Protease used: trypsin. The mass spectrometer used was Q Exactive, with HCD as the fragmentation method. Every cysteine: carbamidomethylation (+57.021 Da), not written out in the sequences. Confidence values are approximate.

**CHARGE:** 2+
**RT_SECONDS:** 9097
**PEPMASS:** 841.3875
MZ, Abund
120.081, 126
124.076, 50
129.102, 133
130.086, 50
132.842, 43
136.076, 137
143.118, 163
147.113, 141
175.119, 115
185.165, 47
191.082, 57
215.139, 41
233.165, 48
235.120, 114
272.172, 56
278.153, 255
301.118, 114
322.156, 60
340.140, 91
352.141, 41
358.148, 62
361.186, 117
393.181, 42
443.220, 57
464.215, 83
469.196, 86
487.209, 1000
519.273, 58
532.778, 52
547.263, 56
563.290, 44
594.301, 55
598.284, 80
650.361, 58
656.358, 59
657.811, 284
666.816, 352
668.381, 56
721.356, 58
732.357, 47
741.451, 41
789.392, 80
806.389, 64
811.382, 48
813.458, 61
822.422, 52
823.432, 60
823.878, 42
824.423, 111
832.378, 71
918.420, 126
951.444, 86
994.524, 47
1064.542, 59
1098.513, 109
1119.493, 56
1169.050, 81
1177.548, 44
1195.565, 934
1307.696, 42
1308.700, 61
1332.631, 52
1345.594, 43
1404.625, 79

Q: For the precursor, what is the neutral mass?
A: Using (m/z − 1.00728) × 2, the mass is 1680.760 Da.

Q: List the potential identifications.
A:
1) YWHPFTESAVADMK	0.99

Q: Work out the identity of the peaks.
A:
| m/z | ion |
|---|---|
| 120.081 | imm F |
| 129.102 | y1-H2O+ |
| 130.086 | y1-NH3+ |
| 136.076 | imm Y |
| 147.113 | y1+ |
| 235.120 | int(HP) |
| 278.153 | y2+ |
| 322.156 | a2+ |
| 361.186 | y7++ |
| 393.181 | y3+ |
| 464.215 | y4+ |
| 469.196 | b3-H2O+ |
| 487.209 | b3+ |
| 563.290 | y5+ |
| 598.284 | y11++ |
| 657.811 | y12-H2O++ |
| 666.816 | y12++ |
| 721.356 | y7+ |
| 832.378 | b6+ |
| 951.444 | y9+ |
| 1098.513 | y10+ |
| 1119.493 | b9+ |
| 1177.548 | y11-H2O+ |
| 1195.565 | y11+ |
| 1332.631 | y12+ |
| 1404.625 | b12+ |

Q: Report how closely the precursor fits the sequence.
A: theoretical_mz=841.3876; error=-0.1 ppm.

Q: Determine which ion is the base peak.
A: m/z 487.209 is due to b3+, that is, the first 3 residues (YWH), charge 1+.

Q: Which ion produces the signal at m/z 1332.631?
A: The peak at m/z 1332.631 belongs to y12+, i.e. the last 12 residues (HPFTESAVADMK), charge 1+.